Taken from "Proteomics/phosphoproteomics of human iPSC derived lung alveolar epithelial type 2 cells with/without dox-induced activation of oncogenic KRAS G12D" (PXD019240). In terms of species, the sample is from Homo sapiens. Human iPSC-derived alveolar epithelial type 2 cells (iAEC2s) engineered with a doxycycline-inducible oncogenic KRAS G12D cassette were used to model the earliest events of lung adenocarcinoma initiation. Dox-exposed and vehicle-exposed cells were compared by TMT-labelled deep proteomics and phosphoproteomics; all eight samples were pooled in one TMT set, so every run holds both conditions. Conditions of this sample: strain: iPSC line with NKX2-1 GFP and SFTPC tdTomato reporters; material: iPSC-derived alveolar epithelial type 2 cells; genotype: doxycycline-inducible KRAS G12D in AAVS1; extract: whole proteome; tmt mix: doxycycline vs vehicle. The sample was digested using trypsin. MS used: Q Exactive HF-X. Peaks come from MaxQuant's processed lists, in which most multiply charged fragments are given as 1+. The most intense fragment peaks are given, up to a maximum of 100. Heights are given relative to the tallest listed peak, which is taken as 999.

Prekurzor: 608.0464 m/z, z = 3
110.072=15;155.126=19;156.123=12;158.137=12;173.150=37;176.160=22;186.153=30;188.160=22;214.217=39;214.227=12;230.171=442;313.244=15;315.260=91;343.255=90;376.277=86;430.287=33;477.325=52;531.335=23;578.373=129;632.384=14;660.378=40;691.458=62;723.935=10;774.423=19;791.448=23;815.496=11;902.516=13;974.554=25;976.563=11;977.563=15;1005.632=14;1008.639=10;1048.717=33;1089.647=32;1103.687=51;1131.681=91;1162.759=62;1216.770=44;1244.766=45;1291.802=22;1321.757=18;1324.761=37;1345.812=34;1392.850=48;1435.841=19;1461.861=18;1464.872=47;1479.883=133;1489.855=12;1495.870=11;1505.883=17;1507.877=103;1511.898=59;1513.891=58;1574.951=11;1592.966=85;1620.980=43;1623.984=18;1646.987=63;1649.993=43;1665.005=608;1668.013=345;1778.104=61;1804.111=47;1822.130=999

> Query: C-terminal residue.
Lysine (K)

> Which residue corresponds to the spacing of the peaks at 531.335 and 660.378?
With a residue mass of 129.043, glutamate (E) matches the gap of 129.043.

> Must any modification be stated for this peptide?
Yes: a TMT 6/10/11-plex tag on the N-terminus, a TMT 6/10/11-plex tag on K6 and a TMT 6/10/11-plex tag on K10.

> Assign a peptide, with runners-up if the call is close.
[+229.1629]-LSTENK[+229.1629]ITTK[+229.1629]
Conf.: 99%

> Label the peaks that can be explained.
230.171 = intact tag; 315.260 = a1; 343.255 = b1; 376.277 = y1; 430.287 = b2; 477.325 = y2; 531.335 = b3; 578.373 = y3; 632.384 = a4; 660.378 = b4; 691.458 = y4; 723.935 = b9++; 774.423 = b5; 1048.717 = y5; 1103.687 = a6; 1131.681 = b6; 1162.759 = y6; 1216.770 = a7; 1244.766 = b7; 1291.802 = y7; 1345.812 = b8; 1392.850 = y8; 1461.861 = y9-H2O; 1479.883 = y9; 1822.130 = prec

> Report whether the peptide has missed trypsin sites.
Missed cleavage count: 1; located after K6.

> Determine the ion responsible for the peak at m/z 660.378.
m/z 660.378 corresponds to b4, i.e. the first 4 residues (LSTE), charge 1+.

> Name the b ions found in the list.
b1, b2, b3, b4, b5, b6, b7, b8 and b9.

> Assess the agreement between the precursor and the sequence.
Theoretical m/z = 608.0466, thus error = -0.3 ppm.